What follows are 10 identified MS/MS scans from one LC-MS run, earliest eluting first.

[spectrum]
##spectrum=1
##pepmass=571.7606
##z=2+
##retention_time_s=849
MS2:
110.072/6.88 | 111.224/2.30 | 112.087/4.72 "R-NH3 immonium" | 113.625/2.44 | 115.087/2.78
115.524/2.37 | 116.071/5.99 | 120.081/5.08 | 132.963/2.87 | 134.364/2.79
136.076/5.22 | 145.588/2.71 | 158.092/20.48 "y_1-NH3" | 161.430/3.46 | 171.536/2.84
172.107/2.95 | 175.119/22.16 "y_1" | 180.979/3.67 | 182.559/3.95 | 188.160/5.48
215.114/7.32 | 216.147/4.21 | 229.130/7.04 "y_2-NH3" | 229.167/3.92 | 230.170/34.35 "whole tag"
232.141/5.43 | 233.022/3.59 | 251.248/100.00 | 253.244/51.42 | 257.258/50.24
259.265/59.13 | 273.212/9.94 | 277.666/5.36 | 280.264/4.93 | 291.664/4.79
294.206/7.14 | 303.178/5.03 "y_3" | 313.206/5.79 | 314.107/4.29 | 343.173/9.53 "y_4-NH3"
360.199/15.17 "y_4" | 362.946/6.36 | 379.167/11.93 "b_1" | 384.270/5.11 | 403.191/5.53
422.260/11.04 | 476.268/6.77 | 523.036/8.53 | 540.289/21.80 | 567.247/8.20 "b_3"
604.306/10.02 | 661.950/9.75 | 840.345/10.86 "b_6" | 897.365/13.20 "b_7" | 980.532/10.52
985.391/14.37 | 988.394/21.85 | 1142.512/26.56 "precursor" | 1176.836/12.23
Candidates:
- [+229.1629]-C[+45.9877]TSSEGGAR - fairly high, 90%
Protein's organism: Pisum sativum

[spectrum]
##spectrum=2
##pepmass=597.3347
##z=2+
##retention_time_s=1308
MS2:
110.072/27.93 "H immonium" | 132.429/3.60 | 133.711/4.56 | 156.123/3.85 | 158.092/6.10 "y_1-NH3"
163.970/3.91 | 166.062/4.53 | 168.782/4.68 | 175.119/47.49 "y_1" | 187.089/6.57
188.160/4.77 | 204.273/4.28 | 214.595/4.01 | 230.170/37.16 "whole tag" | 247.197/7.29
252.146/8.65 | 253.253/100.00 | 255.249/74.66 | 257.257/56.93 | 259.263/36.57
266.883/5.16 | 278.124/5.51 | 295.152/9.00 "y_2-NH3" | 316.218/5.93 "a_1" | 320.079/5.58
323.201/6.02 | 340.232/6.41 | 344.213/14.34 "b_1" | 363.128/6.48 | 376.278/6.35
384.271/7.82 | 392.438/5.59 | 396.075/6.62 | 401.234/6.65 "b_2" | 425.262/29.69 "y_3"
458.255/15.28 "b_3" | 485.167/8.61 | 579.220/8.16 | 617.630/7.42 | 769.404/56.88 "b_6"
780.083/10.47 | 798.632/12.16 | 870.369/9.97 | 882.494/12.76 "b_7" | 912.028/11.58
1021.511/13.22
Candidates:
- [+229.1629]-NGGPVDIHR - high, 98%
Theoretical neutral mass: 1192.6516 Da
Precursor mass error: +2.8 ppm

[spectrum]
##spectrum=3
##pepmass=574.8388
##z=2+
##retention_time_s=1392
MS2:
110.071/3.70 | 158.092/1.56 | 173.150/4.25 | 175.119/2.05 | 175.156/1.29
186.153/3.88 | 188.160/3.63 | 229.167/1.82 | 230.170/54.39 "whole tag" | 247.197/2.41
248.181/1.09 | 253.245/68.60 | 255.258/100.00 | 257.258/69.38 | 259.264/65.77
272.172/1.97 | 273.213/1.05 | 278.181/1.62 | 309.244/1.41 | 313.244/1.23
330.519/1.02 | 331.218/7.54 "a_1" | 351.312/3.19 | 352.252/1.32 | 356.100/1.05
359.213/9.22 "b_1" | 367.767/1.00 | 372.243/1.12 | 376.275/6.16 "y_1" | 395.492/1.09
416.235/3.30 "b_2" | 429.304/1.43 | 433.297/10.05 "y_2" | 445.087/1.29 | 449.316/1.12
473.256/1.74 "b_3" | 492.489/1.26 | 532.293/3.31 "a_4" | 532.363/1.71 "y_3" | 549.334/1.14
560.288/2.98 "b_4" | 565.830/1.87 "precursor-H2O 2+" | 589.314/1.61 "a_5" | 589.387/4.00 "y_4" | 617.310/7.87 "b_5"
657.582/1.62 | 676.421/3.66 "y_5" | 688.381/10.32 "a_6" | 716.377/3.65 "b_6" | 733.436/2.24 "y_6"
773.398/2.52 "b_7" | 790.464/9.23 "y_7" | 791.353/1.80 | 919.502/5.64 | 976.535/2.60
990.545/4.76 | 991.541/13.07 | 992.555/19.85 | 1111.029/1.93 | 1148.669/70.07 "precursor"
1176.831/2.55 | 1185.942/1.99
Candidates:
- [+229.1629]-EGGSGVGK[+229.1629] - fairly high, 90%
Theoretical neutral mass: 1147.6603 Da
Precursor mass error: +2.4 ppm
Protein's organism: Pisum sativum

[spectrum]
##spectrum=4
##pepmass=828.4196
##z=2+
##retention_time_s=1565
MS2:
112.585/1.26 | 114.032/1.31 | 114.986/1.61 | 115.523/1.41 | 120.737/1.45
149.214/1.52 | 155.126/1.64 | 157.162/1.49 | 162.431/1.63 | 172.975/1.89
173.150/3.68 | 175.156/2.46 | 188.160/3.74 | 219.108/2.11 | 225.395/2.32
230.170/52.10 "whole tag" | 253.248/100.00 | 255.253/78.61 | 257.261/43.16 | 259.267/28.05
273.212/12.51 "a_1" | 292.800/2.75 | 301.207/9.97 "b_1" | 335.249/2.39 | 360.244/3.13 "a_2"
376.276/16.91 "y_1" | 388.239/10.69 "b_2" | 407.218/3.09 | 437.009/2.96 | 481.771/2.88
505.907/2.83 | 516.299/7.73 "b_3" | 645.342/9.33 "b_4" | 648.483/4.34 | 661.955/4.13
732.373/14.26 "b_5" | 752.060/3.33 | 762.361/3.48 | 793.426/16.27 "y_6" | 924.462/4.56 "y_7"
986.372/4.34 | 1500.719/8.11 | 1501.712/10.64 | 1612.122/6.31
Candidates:
- [+229.1629]-ASQESMGSGSEK[+229.1629] - high, 99%
Theoretical neutral mass: 1654.8238 Da
Precursor mass error: +0.5 ppm
Protein's organism: Pisum sativum

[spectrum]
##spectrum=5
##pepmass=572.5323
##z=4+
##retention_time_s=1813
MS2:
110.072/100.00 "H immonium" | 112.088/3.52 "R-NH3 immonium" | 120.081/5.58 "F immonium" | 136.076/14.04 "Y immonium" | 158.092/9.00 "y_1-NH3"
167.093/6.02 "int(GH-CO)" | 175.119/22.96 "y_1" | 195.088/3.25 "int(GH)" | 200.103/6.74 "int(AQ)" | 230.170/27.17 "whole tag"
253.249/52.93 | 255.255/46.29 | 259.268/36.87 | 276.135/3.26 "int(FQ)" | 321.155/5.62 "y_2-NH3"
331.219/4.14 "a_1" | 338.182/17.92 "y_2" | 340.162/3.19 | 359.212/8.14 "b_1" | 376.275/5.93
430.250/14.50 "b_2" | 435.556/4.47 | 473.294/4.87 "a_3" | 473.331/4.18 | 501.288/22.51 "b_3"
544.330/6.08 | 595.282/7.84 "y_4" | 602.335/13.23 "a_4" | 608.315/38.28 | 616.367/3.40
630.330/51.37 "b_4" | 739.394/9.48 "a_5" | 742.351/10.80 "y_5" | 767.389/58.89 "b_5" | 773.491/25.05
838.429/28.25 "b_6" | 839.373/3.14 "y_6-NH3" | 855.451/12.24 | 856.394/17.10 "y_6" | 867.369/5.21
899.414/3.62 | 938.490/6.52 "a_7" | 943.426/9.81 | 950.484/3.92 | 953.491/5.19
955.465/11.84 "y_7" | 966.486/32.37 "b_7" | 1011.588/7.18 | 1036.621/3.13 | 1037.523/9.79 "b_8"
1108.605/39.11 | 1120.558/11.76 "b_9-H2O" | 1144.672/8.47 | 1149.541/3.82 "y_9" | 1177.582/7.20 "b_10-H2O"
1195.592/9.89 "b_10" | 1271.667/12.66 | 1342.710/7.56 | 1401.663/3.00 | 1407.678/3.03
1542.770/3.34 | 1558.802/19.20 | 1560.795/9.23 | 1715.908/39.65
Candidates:
- [+229.1629]-EAAEHAQATGHVNFQEYR - high, 99%
Theoretical neutral mass: 2286.0980 Da
Precursor mass error: +0.9 ppm
Protein's organism: Pisum sativum

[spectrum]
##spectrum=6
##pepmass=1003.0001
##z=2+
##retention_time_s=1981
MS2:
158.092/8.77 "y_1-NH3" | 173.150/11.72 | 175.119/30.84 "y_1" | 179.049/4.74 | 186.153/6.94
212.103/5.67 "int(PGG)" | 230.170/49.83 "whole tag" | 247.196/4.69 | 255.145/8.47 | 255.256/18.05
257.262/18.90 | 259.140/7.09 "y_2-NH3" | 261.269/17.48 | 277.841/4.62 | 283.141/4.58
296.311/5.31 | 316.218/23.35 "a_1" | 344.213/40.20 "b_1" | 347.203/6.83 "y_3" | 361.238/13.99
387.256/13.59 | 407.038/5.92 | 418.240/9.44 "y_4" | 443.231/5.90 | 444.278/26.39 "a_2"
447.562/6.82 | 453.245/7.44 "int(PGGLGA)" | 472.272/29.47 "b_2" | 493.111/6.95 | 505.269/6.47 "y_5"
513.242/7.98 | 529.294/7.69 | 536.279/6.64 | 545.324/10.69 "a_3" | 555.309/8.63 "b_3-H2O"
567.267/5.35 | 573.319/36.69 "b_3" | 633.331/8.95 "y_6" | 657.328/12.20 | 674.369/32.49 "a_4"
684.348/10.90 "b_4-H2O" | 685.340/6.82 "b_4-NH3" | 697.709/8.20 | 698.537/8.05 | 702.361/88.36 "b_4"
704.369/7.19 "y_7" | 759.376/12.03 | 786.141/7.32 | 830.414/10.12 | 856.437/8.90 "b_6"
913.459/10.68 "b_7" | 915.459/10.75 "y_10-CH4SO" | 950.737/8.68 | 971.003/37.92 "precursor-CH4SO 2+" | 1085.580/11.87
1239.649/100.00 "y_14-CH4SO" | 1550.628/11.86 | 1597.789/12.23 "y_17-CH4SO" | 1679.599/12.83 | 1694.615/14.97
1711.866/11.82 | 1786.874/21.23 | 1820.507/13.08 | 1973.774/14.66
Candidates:
- [+229.1629]-NQTEPGGLGAM[+15.9949]AQSAATR - high, 99%
Theoretical neutral mass: 2003.9897 Da
Precursor mass error: -2.0 ppm
Protein's organism: Pisum sativum

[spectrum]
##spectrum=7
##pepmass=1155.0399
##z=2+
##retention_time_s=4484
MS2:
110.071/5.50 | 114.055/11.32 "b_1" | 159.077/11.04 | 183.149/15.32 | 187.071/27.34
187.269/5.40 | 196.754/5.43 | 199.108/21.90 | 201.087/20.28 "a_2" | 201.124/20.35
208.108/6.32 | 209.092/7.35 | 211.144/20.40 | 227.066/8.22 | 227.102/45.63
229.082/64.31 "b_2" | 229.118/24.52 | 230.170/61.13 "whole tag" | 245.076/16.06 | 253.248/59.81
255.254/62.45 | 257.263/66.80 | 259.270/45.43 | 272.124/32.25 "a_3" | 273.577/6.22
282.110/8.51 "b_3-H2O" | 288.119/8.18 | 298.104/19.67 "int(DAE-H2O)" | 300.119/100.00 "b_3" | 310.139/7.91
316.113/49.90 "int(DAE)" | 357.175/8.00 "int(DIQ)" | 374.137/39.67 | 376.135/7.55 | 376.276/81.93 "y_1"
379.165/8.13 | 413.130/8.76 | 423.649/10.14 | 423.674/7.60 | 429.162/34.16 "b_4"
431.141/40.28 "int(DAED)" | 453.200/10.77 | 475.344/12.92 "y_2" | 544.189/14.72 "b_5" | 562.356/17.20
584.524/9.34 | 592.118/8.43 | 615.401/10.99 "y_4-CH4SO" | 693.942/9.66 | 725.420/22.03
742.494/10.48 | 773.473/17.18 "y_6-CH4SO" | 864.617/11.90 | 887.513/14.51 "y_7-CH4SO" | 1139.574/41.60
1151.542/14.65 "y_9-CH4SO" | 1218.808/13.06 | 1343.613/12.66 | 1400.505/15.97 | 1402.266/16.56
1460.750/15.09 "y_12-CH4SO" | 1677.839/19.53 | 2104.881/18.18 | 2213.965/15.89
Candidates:
- [+42.0106]-ADAEDIQPLVC[+45.9877]DNGTGM[+15.9949]VK[+229.1629] - fairly high, 90%

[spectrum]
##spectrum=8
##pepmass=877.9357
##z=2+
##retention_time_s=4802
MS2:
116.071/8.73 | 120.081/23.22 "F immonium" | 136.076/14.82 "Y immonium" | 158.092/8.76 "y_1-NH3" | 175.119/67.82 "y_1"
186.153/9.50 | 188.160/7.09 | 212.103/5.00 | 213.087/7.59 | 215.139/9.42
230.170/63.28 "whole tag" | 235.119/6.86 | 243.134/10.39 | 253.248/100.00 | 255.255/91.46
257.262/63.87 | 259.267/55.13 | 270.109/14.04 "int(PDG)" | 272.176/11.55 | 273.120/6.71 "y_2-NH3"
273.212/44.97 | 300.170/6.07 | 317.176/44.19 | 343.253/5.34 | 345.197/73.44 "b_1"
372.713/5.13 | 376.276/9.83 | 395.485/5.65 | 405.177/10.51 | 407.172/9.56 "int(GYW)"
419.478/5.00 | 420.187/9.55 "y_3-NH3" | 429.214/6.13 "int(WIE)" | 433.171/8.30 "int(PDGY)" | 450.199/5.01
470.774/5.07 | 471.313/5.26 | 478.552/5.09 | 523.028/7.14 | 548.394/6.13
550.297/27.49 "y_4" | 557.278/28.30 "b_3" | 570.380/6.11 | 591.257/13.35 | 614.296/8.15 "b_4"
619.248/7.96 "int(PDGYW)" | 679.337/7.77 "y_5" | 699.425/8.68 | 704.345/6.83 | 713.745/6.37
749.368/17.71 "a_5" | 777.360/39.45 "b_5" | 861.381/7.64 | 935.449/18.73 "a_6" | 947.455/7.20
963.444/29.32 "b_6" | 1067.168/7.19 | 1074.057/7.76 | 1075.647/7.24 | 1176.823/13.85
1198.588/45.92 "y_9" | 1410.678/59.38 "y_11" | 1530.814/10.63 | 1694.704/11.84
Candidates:
- [+229.1629]-DPDGYWIEIFDR - high, 99%
Theoretical neutral mass: 1753.8514 Da
Precursor mass error: +3.1 ppm
Protein's organism: Pisum sativum

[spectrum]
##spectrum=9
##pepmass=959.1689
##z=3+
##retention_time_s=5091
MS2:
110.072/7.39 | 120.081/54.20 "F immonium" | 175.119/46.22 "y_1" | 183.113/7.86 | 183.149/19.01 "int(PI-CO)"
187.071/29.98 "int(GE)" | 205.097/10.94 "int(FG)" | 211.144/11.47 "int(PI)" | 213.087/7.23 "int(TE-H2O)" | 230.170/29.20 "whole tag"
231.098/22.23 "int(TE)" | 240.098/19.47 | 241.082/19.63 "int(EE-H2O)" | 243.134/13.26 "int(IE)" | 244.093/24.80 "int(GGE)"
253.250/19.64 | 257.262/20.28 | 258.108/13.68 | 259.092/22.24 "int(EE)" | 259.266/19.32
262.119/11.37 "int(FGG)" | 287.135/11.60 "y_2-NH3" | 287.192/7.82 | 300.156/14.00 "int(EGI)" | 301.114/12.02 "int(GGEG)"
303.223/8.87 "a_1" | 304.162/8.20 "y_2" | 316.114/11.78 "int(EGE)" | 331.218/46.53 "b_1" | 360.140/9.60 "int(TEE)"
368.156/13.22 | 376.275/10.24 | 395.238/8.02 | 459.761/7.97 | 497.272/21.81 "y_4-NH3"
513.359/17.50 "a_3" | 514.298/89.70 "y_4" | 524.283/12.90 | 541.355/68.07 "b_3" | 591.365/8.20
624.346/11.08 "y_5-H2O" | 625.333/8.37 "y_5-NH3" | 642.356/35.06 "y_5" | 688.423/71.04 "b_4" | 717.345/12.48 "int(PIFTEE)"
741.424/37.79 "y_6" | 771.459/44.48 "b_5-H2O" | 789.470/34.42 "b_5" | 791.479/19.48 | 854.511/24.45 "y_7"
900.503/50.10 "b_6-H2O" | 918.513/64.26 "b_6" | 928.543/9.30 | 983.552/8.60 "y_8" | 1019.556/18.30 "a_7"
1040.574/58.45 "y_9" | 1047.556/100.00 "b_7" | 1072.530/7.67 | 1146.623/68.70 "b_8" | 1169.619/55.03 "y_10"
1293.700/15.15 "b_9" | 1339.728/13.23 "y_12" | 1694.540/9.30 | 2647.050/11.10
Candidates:
- [+229.1629]-TPIFTEEVFGGEGIEGEIVQPIER - high, 99%
Theoretical neutral mass: 2874.4854 Da
Precursor mass error: -0.2 ppm
Protein's organism: Pisum sativum

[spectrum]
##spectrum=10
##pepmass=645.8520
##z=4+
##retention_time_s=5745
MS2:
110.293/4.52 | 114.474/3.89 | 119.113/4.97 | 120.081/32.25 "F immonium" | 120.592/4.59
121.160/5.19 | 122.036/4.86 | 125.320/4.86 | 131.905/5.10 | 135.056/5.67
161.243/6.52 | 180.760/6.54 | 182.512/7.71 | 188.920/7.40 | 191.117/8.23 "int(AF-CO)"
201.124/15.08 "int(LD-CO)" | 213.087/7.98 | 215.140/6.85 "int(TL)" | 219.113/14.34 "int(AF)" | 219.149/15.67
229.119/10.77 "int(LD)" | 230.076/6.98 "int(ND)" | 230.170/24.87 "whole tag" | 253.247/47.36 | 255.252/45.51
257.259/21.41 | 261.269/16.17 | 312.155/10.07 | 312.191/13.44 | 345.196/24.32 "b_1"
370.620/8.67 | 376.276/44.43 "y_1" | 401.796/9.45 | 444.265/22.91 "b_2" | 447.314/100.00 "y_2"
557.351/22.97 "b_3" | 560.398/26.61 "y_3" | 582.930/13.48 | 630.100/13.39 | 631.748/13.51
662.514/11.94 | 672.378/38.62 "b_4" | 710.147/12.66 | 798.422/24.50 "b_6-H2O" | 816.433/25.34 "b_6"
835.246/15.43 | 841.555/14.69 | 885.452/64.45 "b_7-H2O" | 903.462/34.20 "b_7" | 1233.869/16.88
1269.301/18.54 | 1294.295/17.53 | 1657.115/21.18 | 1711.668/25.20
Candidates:
- [+229.1629]-DVLDGSSVAFVETLENDLAK[+229.1629] - fairly high, 90%
Theoretical neutral mass: 2579.3736 Da
Precursor mass error: +2.0 ppm
Protein's organism: Pisum sativum

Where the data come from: Biological source: Lathyrus oleraceus subsp. oleraceus. Sample conditions: material: seed protein isolate. The sample was digested using trypsin. Instrument: Q Exactive.